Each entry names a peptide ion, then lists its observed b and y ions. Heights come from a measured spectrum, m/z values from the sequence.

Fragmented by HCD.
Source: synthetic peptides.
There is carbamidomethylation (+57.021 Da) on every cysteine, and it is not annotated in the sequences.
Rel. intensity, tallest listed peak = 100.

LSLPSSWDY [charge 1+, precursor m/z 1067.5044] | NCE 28
<pre>
[182.081,1%] y1
[201.123,1%] b2
[297.108,2%] y2
[314.207,1%] b3
[411.260,2%] b4
[483.187,4%] y3
[498.292,2%] b5
[570.219,3%] y4
[585.324,3%] b6
[657.251,1%] y5
[754.304,100%] y6
[771.404,4%] b7
[867.388,16%] y7
[886.430,4%] b8
[954.420,1%] y8
</pre>

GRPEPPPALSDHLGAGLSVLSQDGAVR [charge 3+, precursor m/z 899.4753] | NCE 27
<pre>
[175.119,26%] y1
[311.183,18%] b3
[402.246,34%] y4
[517.273,13%] y5
[537.278,28%] b5
[627.815,91%] b12 2+
[684.357,100%] b13 2+
[712.868,50%] b14 2+
[732.363,30%] y7
[748.386,76%] b15 2+
[776.897,39%] b16 2+
[790.431,40%] y16 2+
[833.439,54%] b17 2+
[845.448,37%] y8
[876.955,29%] b18 2+
[891.461,31%] y18 2+
[915.505,19%] b9
[926.489,21%] b19 2+
[944.516,20%] y9
[983.031,23%] b20 2+
[983.521,23%] y20 2+
[1031.548,49%] y10
[1080.574,20%] y22 2+
[1117.564,57%] b11
[1144.632,15%] y11
[1148.090,18%] b23 2+
[1201.654,36%] y12
[1329.712,83%] y14
[1442.796,24%] y15
</pre>

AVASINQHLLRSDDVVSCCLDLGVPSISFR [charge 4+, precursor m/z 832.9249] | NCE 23
<pre>
[171.113,6%] b2
[175.119,5%] y1
[242.150,4%] b3
[353.698,33%] y6 2+
[403.232,3%] y7 2+
[409.219,4%] y3
[602.340,3%] y11 2+
[602.352,3%] b11 2+
[609.336,5%] y5
[706.388,100%] y6
[760.894,4%] b14 2+
[785.379,13%] b21 3+
[805.457,10%] y7
[810.429,13%] b15 2+
[823.074,5%] b22 3+
[842.081,7%] b23 3+
[859.963,26%] b16 2+
[862.478,40%] y8
[903.479,8%] b17 2+
[904.955,4%] y16 2+
[934.510,6%] b9
[962.469,14%] y17 2+
[983.494,4%] b18 2+
[1029.850,13%] y27 3+
[1063.498,9%] y19 2+
[1063.510,9%] b19 2+
[1090.589,10%] y10
[1120.052,5%] b20 2+
[1177.565,25%] b21 2+
[1262.618,22%] b23 2+
[1312.152,6%] b24 2+
</pre>

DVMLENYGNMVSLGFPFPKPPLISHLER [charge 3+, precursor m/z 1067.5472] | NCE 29
<pre>
[175.119,16%] y1
[215.103,67%] b2
[346.143,100%] b3
[459.227,29%] b4
[531.309,21%] y9 2+
[588.270,13%] b5
[641.337,9%] y5
[643.883,8%] y11 2+
[702.313,8%] b6
[765.943,19%] y13 2+
[839.477,5%] y14 2+
[865.376,10%] b7
[867.988,21%] y15 2+
[964.557,7%] y8
[968.046,21%] y17 2+
[1017.580,10%] y18 2+
[1061.610,43%] y9
[1083.101,6%] y19 2+
[1140.122,6%] y20 2+
[1167.481,6%] b10
[1250.164,12%] y22 2+
[1280.653,6%] b23 2+
[1286.758,12%] y11
[1307.186,11%] y23 2+
[1530.879,16%] y13
</pre>

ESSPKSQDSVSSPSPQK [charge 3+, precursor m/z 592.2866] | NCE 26
<pre>
[147.113,4%] y1
[217.082,3%] b2
[275.171,1%] y2
[278.658,15%] y5 2+
[304.114,1%] b3
[322.174,4%] y6 2+
[365.690,4%] y7 2+
[372.224,11%] y3
[415.224,2%] y8 2+
[430.193,1%] b8 2+
[458.740,1%] y9 2+
[459.256,3%] y4
[473.709,8%] b9 2+
[523.243,3%] b10 2+
[556.309,47%] y5
[566.759,3%] b11 2+
[580.283,7%] y11 2+
[643.341,26%] y6
[687.847,1%] y13 2+
[730.373,100%] y7
[736.373,9%] y14 2+
[744.352,1%] b7
[779.889,11%] y15 2+
[814.874,1%] b16 2+
[823.405,3%] y16 2+
[829.441,12%] y8
[859.379,4%] b8
[916.473,4%] y9
[946.411,13%] b9
[1031.500,1%] y10
[1045.480,3%] b10
[1219.544,1%] b12
[1246.591,1%] y12
</pre>

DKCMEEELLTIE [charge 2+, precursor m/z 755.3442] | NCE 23
<pre>
[148.060,68%] y1
[244.129,16%] b2
[261.145,100%] y2
[362.192,39%] y3
[475.276,20%] y4
[518.210,10%] b8 2+
[574.752,25%] b9 2+
[588.360,10%] y5
[625.276,66%] b10 2+
[681.818,9%] b11 2+
[793.286,11%] b6
[922.328,20%] b7
[1035.412,40%] b8
[1148.496,73%] b9
[1249.544,60%] b10
</pre>

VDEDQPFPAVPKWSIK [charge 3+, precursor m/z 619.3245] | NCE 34
<pre>
[147.113,10%] y1
[215.103,45%] b2
[260.197,4%] y2
[344.145,9%] b3
[347.229,8%] y3
[379.732,9%] y6 2+
[429.266,3%] y7 2+
[459.172,10%] b4
[464.784,2%] y8 2+
[513.311,76%] y9 2+
[533.308,13%] y4
[586.845,12%] y10 2+
[587.231,11%] b5
[635.371,19%] y11 2+
[661.403,6%] y5
[684.284,4%] b6
[699.401,1%] y12 2+
[756.914,2%] y13 2+
[758.456,100%] y6
[821.435,2%] y14 2+
[831.352,3%] b7
[857.524,14%] y7
[878.949,3%] y15 2+
[928.561,11%] y8
[999.442,3%] b9
[1025.614,87%] y9
[1172.683,8%] y10
[1269.735,22%] y11
</pre>

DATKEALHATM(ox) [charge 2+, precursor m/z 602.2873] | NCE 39
<pre>
[166.053,100%] y1
[187.071,40%] b2
[267.101,37%] y2
[338.138,11%] y3
[433.722,37%] b8 2+
[469.241,12%] b9 2+
[475.197,32%] y4
[545.257,20%] b5
[588.281,11%] y5
[616.294,20%] b6
[659.318,12%] y6
[729.378,31%] b7
[788.361,30%] y7
[916.456,16%] y8
</pre>

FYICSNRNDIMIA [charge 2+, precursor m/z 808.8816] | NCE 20
<pre>
[203.139,22%] y2
[311.139,18%] b2
[334.180,16%] y3
[424.223,9%] b3
[585.753,30%] b9 2+
[642.296,77%] b10 2+
[707.816,100%] b11 2+
[764.358,44%] b12 2+
[1033.510,9%] y9
[1170.500,14%] b9
[1193.540,15%] y10
[1283.584,46%] b10
[1306.624,6%] y11
[1414.624,61%] b11
</pre>

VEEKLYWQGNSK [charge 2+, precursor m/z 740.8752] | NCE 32
<pre>
[147.113,9%] y1
[229.118,63%] b2
[234.145,20%] y2
[348.188,10%] y3
[358.161,19%] b3
[405.209,49%] y4
[486.256,12%] b4
[533.268,31%] y5
[562.298,19%] y9 2+
[567.285,2%] b9 2+
[599.340,37%] b5
[626.820,20%] y10 2+
[691.341,11%] y11 2+
[719.347,65%] y6
[762.403,13%] b6
[882.410,100%] y7
[948.483,6%] b7
[995.495,73%] y8
[1076.541,4%] b8
[1123.589,18%] y9
[1133.563,2%] b9
[1247.605,2%] b10
[1252.632,20%] y10
[1381.675,4%] y11
</pre>

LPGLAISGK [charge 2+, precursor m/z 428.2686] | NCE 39
<pre>
[147.113,26%] y1
[204.134,34%] y2
[211.144,12%] b2
[268.166,41%] b3
[291.166,89%] y3
[371.727,68%] y8 2+
[404.250,34%] y4
[452.287,11%] b5
[475.287,41%] y5
[588.372,20%] y6
[645.393,100%] y7
[742.446,23%] y8
</pre>